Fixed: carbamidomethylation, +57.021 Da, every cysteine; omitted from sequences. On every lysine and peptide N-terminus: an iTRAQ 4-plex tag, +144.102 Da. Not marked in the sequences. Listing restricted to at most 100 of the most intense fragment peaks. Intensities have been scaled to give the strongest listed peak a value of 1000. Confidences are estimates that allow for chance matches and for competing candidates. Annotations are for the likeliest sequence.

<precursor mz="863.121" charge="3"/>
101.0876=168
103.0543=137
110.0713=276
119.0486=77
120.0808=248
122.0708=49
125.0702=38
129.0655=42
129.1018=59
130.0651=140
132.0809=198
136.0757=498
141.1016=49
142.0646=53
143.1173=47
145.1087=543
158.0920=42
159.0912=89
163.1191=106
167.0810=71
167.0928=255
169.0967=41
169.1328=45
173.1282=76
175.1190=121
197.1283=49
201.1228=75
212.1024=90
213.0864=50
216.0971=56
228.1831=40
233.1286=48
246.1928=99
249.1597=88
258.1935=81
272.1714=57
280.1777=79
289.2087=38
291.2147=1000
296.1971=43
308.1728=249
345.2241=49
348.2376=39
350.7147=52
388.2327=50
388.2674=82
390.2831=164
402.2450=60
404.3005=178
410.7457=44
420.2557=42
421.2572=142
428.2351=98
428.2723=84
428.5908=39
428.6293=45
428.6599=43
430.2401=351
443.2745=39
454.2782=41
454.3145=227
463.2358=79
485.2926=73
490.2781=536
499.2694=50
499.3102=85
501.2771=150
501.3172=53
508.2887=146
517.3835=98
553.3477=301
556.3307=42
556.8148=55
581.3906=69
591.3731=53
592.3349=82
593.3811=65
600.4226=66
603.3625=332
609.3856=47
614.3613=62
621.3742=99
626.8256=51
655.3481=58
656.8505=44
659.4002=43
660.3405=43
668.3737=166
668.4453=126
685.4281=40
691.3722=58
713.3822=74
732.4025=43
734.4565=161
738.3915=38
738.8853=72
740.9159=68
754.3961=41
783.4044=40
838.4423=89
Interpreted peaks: 136.0757 immonium Y, 145.1087 cleaved tag, 280.1777 a1, 291.2147 y1, 308.1728 b1, 390.2831 y2, 421.2572 b2, 490.2781 b3-H2O, 508.2887 b3, 553.3477 y3, 556.8148 y7^2, 592.3349 y8^2, 593.3811 a4, 603.3625 b4-H2O, 621.3742 b4, 656.8505 y9^2, 668.3737 y4, 734.4565 b5, 738.3915 y10^2, 783.4044 y5
Best match: YISLIYTNYEAGKDDYVK
Estimated confidence: 0.99
Modifications: only the fixed ones; Theoretical neutral mass: 2586.3583 Da; Intensity explained: 42%; Species: Homo sapiens

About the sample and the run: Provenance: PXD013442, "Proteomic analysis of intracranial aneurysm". The origin of the sample is Homo sapiens. The study examines the proteomic basis of intracranial aneurysm formation, rupture and subsequent cerebral vasospasm. Pooled brain vessel tissue and serum from three patient subgroups with intracranial aneurysm and a control group without cerebrovascular disorder were compared by iTRAQ labelling, with each run holding all four groups. Experimental condition: material: brain vessel tissue; groups in itraq mix: control and three intracranial aneurysm subgroups (pooled). The digesting enzyme was trypsin. The instrument in this experiment was LTQ Orbitrap; ions were fragmented by HCD.